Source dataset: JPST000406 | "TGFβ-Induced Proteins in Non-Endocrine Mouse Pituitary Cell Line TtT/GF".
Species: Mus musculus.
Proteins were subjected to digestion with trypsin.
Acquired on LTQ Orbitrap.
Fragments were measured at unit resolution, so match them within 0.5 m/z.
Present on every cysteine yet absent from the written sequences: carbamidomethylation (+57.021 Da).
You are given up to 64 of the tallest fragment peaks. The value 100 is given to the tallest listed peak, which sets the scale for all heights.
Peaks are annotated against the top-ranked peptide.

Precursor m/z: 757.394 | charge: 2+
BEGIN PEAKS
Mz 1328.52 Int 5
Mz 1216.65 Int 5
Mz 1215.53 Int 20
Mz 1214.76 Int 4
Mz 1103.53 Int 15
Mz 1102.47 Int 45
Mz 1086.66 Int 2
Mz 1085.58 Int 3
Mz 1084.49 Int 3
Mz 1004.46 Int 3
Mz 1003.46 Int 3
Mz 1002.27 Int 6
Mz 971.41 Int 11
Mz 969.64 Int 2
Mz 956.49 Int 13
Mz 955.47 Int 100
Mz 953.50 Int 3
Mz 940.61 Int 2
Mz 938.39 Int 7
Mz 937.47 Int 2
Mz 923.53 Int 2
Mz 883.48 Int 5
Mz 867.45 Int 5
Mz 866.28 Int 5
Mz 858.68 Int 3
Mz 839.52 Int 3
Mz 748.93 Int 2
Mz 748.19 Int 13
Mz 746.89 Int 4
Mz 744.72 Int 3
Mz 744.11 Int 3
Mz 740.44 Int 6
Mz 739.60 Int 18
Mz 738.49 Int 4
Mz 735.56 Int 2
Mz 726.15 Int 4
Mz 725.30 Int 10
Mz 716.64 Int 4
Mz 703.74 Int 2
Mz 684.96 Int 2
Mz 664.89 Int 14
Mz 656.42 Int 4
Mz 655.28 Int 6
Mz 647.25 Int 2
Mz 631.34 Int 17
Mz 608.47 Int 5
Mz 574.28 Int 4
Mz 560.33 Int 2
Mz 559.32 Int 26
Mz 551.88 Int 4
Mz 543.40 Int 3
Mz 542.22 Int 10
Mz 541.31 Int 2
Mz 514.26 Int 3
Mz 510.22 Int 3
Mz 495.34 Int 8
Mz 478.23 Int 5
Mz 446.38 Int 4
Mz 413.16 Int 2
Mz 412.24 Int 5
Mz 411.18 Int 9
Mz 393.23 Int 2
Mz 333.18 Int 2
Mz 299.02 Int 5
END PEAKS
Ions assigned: 393.23 -> y4-H2O | 411.18 -> y4 | 412.24 -> b4 | 478.23 -> y9++ | 541.31 -> b5-H2O | 542.22 -> b5-NH3 | 543.40 -> b5-NH3 iso1 | 551.88 -> y10++ | 559.32 -> b5 | 560.33 -> b5 iso1 | 574.28 -> y5 | 631.34 -> y6 | 664.89 -> y12++ | 748.19 -> p-H2O++ | 883.48 -> b8 | 923.53 -> b9-NH3 | 937.47 -> y9-H2O | 938.39 -> y9-NH3 | 940.61 -> b9 | 955.47 -> y9 | 956.49 -> y9 iso1 | 1084.49 -> y10-H2O | 1102.47 -> y10 | 1215.53 -> y11 | 1216.65 -> y11 iso1
Leading candidate: GQILM[+15.9949]PNIGYGSNK[+6.0201]
Probability: 0.99
PTMs: oxidation on M5 and a heavy SILAC label on K14
Intensity explained: 64%
Organism: Mus musculus